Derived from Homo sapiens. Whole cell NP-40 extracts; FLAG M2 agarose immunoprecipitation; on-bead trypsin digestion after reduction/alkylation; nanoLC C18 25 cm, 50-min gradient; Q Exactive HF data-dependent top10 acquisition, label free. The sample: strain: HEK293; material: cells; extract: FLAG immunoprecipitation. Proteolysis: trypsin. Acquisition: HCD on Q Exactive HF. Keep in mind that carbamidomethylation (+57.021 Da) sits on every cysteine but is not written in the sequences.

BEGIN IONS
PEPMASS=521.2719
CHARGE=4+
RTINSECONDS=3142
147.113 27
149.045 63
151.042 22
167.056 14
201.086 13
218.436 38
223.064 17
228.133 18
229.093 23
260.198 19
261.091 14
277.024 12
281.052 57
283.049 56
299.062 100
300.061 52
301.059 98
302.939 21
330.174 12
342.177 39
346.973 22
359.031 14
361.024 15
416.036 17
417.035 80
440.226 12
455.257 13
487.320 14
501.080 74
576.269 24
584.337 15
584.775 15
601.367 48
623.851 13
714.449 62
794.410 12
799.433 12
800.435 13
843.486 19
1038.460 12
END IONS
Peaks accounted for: 147.11 y1 +K, 260.20 y2 +I, 487.32 y4 +NI, 601.37 y5 +N, 714.45 y6 +I, 843.49 y7 +E, 201.09 b2 +EA, 794.41 b7, 584.78 b10^2 +MEN, 584.34 y5-NH3, 576.27 b10-NH3^2, 342.18 int(INN), 455.26 int(INNI)
Leading candidate: EASHKQIMENAEINNIIK
Assignment confidence: near certain
Molecular formula: C88H148N26O30S
Intensity explained: 26%
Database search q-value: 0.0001
Precursor neutral mass: 2081.058 Da
Residues the ladder does not order: E1-A2, S3-I7, M8-N10, N15-I16